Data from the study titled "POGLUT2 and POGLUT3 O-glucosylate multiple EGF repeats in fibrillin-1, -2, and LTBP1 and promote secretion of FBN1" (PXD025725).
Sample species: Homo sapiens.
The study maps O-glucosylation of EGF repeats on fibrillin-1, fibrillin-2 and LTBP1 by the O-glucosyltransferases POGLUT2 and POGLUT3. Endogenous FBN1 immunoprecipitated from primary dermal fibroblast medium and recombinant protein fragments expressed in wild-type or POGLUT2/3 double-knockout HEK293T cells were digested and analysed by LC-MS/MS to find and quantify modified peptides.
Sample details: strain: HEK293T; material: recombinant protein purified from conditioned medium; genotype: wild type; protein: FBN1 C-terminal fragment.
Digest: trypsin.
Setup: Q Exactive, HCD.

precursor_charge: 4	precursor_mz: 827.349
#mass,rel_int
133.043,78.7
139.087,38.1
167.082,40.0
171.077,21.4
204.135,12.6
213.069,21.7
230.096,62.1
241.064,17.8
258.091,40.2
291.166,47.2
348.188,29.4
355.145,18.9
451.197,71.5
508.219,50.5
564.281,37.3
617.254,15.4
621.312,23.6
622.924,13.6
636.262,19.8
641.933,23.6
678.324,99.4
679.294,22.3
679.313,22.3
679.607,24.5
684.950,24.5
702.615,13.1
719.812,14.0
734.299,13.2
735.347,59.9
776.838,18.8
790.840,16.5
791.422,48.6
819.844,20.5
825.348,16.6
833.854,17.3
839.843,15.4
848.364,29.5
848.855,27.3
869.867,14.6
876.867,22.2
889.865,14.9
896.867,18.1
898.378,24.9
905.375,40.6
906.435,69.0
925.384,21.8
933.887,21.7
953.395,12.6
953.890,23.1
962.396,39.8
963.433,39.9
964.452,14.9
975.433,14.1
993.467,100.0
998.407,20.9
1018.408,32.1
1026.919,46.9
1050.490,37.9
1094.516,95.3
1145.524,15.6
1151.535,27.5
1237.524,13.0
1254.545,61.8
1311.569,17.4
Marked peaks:
| m/z | ion |
|---|---|
| 291.166 | y3 +GSK |
| 451.197 | y4 +C[+57.0215] |
| 564.281 | y5 +L |
| 678.324 | y6 +N |
| 906.435 | y8 +DI |
| 993.467 | y9 +S |
| 1094.516 | y10 +T |
| 1254.545 | y11 +C[+57.0215] |
| 258.091 | b2 +C[+57.0215]P |
| 355.145 | b3 +P |
| 734.299 | b12++ |
| 790.840 | b13++ +I |
| 905.375 | b15++ +DN |
| 962.396 | b16++ +N |
| 641.933 | b16+++ |
| 1026.919 | b17++ +E |
| 684.950 | b17+++ |
| 1237.524 | y11-NH3 |
| 839.843 | b14-NH3++ |
| 896.867 | b15-NH3++ |
| 953.395 | b16-H2O++ |
| 953.890 | b16-NH3++ |
| 1018.408 | b17-NH3++ |
| 133.043 | a1 |
| 230.096 | a2 |
What it could be:
  C[+57.0215]PPGFTQHH[+57.0215]TSC[+57.0215]IDNNEC[+57.0215]TSDINLC[+57.0215]GSK | 0.40
  C[+57.0215]PPGFTQH[+57.0215]HTSC[+57.0215]IDNNEC[+57.0215]TSDINLC[+57.0215]GSK | 0.30
Measured neutral mass: 3305.367 Da